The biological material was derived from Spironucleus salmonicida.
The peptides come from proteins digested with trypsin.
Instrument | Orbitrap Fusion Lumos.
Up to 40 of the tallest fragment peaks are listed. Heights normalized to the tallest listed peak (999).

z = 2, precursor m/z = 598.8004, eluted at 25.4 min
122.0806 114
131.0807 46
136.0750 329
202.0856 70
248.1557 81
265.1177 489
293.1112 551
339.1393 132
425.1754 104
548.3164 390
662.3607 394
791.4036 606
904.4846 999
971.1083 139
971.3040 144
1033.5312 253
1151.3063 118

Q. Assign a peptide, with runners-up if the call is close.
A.
1. YEIENPYLR [near certain]

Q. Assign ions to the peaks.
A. 548.3164 [y4] | 662.3607 [y5] | 791.4036 [y6] | 904.4846 [y7] | 1033.5312 [y8] | 293.1112 [b2] | 265.1177 [a2] | 136.0750 [immonium Y]

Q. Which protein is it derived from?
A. Kinase, CMGC DYRK (SS50377_13908, V6LYN0), residues 327 to 335.

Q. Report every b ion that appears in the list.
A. b2.

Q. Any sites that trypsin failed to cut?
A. None were missed.

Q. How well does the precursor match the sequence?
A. Referenced to the computed m/z of 598.8009, the error is -0.9 ppm.